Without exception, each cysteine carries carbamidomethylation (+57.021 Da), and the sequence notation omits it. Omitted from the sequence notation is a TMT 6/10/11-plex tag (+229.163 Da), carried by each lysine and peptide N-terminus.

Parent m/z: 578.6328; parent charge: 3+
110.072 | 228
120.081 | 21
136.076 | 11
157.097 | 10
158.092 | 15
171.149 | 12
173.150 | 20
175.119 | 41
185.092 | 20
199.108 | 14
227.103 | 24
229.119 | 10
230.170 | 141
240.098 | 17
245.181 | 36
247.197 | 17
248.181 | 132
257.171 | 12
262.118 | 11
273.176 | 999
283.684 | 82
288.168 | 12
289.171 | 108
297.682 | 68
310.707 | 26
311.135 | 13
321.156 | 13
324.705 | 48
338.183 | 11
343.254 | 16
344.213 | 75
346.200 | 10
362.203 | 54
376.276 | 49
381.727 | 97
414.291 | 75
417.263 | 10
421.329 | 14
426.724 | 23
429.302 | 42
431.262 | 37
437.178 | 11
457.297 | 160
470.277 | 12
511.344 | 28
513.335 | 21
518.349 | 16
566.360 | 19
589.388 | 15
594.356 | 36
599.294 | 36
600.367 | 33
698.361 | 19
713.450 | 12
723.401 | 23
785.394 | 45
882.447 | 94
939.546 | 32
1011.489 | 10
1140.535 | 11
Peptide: NLHEEPSVFNYR
Confidence in the match: 0.99
Elemental formula: C75[13C]4H117N20[15N]O23
Precursor mass error: +1.7 ppm
Matched intensity: 39%
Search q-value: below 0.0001
Labelled peaks:
m/z 110.072: imm. H
m/z 457.297: b2
m/z 230.170: intact tag
m/z 289.171: b3-NH3++
m/z 882.447: y7
m/z 344.213: b1
m/z 297.682: b3++
m/z 362.203: b4++
m/z 785.394: y6
m/z 429.302: a2
m/z 175.119: y1
m/z 594.356: b3
m/z 599.294: y4
m/z 426.724: b5++
m/z 723.401: b4
m/z 120.081: imm. F
m/z 566.360: a3
m/z 698.361: y5
m/z 158.092: y1-NH3
m/z 321.156: y2-NH3
m/z 136.076: imm. Y
m/z 338.183: y2
m/z 1140.535: y9
m/z 1011.489: y8
Looks chimeric with: LAPHNVVVEGQPELSHK/4 at m/z 578.83, with y1 376.276, b2 414.291, b3 511.344, y2 513.335, y3 600.367, y4 713.450, y6 939.546

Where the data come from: The sample comes from Synechococcus elongatus PCC 7942 = FACHB-805. Experimental condition: strain: PCC 7942; method: TMT labelling, nanoLC-MS/MS Q Exactive HF-X, HCD DDA; mixed conditions: uninduced, 2 h induced, 4 h induced degron system (3 replicates each). The digesting enzyme was trypsin.